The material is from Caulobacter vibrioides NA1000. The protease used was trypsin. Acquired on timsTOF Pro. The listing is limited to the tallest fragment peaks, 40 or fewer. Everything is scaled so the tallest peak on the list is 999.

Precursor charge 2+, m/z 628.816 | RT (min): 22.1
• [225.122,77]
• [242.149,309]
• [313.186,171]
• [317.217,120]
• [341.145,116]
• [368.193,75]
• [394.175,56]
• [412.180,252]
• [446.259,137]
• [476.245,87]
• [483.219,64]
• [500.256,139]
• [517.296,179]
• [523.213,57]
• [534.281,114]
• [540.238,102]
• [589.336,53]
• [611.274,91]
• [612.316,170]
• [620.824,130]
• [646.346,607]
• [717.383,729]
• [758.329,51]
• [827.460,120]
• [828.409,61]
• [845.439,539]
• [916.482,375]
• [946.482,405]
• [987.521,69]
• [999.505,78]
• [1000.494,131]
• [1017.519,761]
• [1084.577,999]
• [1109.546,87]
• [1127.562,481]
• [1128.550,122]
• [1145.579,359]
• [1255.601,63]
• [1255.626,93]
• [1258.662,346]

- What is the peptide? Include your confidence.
  GDPAAQAGLTEAR [99%]

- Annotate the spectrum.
  476.245 y4
589.336 y5
646.346 y6
717.383 y7
845.439 y8
916.482 y9
987.521 y10
1084.577 y11
341.145 b4
412.180 b5
540.238 b6
611.274 b7
828.409 y8-17
534.281 y11-17^2+
394.175 b5-18
523.213 b6-17
242.149 internal-AGL
368.193 internal-PAAQ

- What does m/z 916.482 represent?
  The ion y9 accounts for m/z 916.482: the last 9 residues (AQAGLTEAR), charge 1+.